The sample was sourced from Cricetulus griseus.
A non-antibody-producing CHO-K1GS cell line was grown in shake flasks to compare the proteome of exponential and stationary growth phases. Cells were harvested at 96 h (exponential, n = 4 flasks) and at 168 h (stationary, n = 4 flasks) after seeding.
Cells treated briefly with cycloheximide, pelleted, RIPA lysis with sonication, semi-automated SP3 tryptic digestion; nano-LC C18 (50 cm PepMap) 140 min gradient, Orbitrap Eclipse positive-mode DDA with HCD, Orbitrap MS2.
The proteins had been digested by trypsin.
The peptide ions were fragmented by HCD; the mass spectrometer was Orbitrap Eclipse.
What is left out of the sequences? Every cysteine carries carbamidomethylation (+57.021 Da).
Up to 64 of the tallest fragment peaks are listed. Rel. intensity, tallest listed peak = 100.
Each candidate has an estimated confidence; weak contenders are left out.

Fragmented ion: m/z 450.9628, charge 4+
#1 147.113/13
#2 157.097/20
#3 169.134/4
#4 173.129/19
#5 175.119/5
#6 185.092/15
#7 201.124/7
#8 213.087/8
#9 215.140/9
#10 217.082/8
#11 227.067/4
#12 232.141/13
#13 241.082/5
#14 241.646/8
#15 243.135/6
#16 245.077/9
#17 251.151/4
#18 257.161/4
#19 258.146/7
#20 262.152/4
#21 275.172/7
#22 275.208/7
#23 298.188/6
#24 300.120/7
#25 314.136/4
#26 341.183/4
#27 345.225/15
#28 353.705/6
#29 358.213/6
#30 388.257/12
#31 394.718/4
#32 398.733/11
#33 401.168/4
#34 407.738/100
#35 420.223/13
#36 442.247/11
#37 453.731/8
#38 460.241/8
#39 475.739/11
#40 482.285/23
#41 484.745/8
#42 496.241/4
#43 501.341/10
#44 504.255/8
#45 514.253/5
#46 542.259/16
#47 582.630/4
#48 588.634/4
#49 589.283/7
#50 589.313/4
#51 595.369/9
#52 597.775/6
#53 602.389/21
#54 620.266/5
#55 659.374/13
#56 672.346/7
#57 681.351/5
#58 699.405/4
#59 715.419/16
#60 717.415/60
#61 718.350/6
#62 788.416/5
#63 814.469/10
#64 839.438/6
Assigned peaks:
b_3-H2O++: 157.10
y_1: 175.12
y_2: 232.14
y_4++: 241.65
y_5++: 298.19
y_3: 345.23
y_6-H2O++: 353.71
y_7++: 420.22
b_4: 460.24
y_8-H2O++: 475.74
y_4: 482.29
y_8++: 484.75
y_9++: 542.26
b_5: 589.28
y_5: 595.37
y_10-H2O++: 597.78
y_7: 839.44
Peptide candidates: {"KTTEEEDEDELHIGR": 0.99}
Formula: C73H117N21O32; Calculated monoisotopic mass: 1799.8174 Da; Matched intensity: 26%; Cleavages seen: 10 of 14; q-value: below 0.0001
Probably mixed in: SPDTILQK, charge 2, m/z 451.25; its peaks: y_1 147.11, b_2 185.09, y_2 275.17, b_3 300.12, y_3 388.26, b_4 401.17, y_4 501.34, b_5 514.25, y_5 602.39, y_6 717.42, y_7 814.47